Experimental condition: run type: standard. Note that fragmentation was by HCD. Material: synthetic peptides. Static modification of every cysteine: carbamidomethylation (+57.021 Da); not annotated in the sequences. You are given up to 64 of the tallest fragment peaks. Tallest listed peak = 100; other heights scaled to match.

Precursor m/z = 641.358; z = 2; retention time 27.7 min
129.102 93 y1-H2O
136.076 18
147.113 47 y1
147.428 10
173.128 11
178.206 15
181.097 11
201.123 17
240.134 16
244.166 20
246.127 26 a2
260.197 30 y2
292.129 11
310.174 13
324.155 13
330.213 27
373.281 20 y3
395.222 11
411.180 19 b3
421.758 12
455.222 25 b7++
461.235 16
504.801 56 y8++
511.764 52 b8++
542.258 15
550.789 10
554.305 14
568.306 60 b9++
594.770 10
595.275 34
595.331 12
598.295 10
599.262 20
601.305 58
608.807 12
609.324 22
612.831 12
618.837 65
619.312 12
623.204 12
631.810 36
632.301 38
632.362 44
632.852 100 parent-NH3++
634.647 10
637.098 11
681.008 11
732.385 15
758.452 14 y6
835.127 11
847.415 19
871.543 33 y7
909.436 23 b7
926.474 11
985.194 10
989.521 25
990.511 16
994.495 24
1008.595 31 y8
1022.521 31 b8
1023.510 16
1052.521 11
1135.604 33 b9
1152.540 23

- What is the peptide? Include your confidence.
  CIHLNRDILK
Confidence in the match: 0.99

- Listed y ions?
  y1, y2, y3, y6, y7 and y8.

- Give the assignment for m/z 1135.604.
  At m/z 1135.604: b9, corresponding to the first 9 residues (CIHLNRDIL), charge 1+.

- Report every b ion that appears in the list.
  b3, b7, b8 and b9.

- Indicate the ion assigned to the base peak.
  m/z 632.852 is labelled parent-NH3++, which refers to the whole peptide after loss of ammonia.